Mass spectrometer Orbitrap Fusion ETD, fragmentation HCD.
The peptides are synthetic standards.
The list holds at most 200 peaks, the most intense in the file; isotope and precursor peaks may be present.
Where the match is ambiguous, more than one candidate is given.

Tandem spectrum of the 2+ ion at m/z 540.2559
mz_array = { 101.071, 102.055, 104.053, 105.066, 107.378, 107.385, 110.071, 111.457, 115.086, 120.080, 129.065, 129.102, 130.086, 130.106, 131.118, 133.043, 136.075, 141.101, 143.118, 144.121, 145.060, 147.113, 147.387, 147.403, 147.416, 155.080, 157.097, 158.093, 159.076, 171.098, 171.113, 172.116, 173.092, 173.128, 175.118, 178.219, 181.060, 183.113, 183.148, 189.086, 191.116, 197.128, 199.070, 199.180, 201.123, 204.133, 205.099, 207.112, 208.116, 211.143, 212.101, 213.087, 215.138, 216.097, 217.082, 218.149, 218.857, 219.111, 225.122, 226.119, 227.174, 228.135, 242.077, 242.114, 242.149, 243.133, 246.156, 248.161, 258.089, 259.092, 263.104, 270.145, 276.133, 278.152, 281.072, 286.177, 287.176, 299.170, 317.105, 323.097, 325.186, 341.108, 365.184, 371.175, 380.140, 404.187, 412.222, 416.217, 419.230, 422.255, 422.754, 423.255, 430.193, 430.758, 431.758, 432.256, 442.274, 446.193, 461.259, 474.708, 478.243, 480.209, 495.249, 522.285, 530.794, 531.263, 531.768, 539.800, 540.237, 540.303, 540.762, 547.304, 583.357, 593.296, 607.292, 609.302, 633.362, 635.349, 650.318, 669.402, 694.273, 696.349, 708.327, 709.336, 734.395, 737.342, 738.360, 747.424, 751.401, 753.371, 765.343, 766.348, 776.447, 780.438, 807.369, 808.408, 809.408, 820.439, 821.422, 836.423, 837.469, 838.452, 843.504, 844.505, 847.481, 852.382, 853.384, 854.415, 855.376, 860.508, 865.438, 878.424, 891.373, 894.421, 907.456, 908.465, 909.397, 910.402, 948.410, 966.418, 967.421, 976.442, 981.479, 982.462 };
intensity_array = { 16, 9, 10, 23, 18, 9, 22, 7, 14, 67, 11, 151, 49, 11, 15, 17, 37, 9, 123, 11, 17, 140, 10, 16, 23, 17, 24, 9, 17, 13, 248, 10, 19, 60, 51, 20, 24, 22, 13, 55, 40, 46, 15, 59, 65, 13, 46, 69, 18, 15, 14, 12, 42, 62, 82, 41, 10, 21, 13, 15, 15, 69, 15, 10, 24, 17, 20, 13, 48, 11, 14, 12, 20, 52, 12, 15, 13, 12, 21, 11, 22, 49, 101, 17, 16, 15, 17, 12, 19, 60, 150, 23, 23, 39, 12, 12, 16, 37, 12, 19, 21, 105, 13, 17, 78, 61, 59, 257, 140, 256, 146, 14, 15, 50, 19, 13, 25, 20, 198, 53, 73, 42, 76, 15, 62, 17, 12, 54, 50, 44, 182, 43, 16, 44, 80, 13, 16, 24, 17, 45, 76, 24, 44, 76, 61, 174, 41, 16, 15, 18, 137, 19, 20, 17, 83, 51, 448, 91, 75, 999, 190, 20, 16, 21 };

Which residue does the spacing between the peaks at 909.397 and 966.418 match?
A difference of 57.021 is observed; it matches glycine (G), residue mass 57.021.

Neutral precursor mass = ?
1078.497 Da. Working: subtract the proton mass 1.00728 from the m/z, then multiply by 2.

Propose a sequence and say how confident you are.
1. LGGSDGLDSMK, very high, 99%

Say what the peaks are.
147.113: y1
278.152: y2
365.184: y3
480.209: y4
593.296: y5
650.318: y6
765.343: y7
852.382: y8
909.397: y9
966.418: y10
171.113: b2
228.135: b3
430.193: b5
129.102: y1-H2O
130.086: y1-NH3
446.193: y9-H2O++
948.410: y10-H2O
474.708: y10-H2O++
143.118: a2
145.060: internal GS
317.105: internal GGSD
104.053: imm M
130.106: y1-H2O iso1
144.121: a2 iso1
172.116: b2 iso1
766.348: y7 iso1
853.384: y8 iso1
910.402: y9 iso1
967.421: y10 iso1

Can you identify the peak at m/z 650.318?
At m/z 650.318 the ion is y6, which denotes the last 6 residues (GLDSMK), charge 1+.

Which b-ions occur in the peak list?
b2, b3 and b5.